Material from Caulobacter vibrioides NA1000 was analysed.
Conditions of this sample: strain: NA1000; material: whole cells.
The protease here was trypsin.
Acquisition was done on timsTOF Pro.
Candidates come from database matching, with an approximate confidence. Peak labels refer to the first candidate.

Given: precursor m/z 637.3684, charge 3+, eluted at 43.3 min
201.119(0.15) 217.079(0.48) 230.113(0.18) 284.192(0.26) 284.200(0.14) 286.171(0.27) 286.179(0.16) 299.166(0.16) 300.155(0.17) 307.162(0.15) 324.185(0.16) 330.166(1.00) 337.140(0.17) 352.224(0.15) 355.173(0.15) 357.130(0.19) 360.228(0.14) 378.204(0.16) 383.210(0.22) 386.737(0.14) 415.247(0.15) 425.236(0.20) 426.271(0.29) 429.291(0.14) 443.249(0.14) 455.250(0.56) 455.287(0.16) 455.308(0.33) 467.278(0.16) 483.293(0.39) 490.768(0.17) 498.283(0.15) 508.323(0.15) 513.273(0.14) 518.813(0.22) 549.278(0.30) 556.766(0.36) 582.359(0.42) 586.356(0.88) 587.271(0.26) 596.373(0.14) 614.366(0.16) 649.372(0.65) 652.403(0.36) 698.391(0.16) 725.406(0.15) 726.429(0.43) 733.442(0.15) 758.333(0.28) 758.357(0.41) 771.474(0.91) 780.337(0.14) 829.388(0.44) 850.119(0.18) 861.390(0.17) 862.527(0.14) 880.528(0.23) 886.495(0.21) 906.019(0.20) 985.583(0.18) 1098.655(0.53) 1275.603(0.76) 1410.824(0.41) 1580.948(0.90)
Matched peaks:
m/z 586.356: y6
m/z 771.474: y8 +GK
m/z 886.495: y9 +D
m/z 985.583: y10 +V
m/z 1098.655: y11 +L
m/z 649.372: y13++ +AQ
m/z 1410.824: y14 +L
m/z 1580.948: y16 +LG
m/z 217.079: b2 +TD
m/z 330.166: b3 +L
m/z 443.249: b4 +L
m/z 425.236: b4-H2O
m/z 230.113: SAA internal
m/z 426.271: LAQL internal
Top hit: TDLLGLAQLVDGKPSAAIK - 0.99
Calculated mass: 1909.0884 Da; Mass error: -2.6 ppm; Share of listed intensity explained: 38%; Bonds covered: 10 of 18; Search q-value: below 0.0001; Species: Caulobacter vibrioides; Measured neutral mass: 1909.083 Da; Order taken from the database: T1-D2, A7-Q8, G12-K13, P14-K19